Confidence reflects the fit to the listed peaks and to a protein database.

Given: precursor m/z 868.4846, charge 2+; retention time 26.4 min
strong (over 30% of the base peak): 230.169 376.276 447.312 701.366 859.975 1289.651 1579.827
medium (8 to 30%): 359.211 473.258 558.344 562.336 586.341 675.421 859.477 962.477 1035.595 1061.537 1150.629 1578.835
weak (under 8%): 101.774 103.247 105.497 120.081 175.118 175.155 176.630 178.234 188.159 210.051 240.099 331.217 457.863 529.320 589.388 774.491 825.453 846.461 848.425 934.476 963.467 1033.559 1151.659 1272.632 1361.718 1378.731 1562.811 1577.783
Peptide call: [TMT6plex]-ENIDFNVLDAK[TMT6plex]
Confidence in the match: 99%
Modifications: a TMT 6/10/11-plex tag on the N-terminus and a TMT 6/10/11-plex tag on K11; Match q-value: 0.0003
Fragment annotation: F immonium = 120.081, cleaved tag = 230.169, a1 = 331.217, b1 = 359.211, y1 = 376.276, y2 = 447.312, b2 = 473.258, a3 = 558.344, y3 = 562.336, b3 = 586.341, y4 = 675.421, b4 = 701.366, y5 = 774.491, b5 = 848.425, precursor-H2O^2+ = 859.477, precursor-NH3^2+ = 859.975, a6 = 934.476, b6 = 962.477, y7 = 1035.595, b7 = 1061.537, y8 = 1150.629, b9-NH3 = 1272.632, b9 = 1289.651

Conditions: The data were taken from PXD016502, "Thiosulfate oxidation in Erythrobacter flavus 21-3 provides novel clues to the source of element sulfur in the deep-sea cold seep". Sample source (organism): Qipengyuania flava. Experimental condition: strain: 21-3; genome: CP032228; material: cells; genotype: wild type; medium: 2216E marine broth in artificial seawater. Digested with trypsin. Fragmentation by HCD; spectra measured on Q Exactive Plus.